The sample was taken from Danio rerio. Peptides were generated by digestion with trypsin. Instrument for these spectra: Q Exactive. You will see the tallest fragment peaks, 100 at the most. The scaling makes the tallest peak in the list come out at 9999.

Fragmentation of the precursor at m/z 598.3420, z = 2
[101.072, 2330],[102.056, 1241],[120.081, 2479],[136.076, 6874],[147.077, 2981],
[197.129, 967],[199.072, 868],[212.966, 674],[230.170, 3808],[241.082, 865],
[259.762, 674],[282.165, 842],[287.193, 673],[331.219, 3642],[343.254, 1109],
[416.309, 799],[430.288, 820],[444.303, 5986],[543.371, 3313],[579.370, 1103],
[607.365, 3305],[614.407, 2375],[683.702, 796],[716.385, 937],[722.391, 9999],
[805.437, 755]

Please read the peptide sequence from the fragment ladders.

Given a precursor m/z of 598.3420 and a charge of 2+, the neutral mass equals 1194.669 Da.

From a start of water plus a proton (19.018), the y ions read from the C-terminal end:
y2 331.219: +312.201 = tentatively R + R
y3 444.303: +113.084 = L/I
y4 607.365: +163.062 = Y
y5 722.391: +115.026 = D
What is left from the last y ion to MH+: 473.29 = a gap, perhaps F + P, or L/I + M, after taking off the terminal +229.16

Putting the steps together: <gap 473.29>DYL<gap 312.201>. This is not a full sequence. Leu and Ile weigh the same, so both are written L.

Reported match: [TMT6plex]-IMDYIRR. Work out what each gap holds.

473.29 = [TMT6plex]-IM (calculated 473.287)
312.201 = RR (calculated 312.202)
The peptide's calculated mass is 1194.675 Da.

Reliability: 0.95
Annotation: 136.076 (immonium Y); 230.170 (whole tag); 331.219 (y2); 343.254 (b1); 444.303 (y3); 607.365 (y4); 722.391 (y5)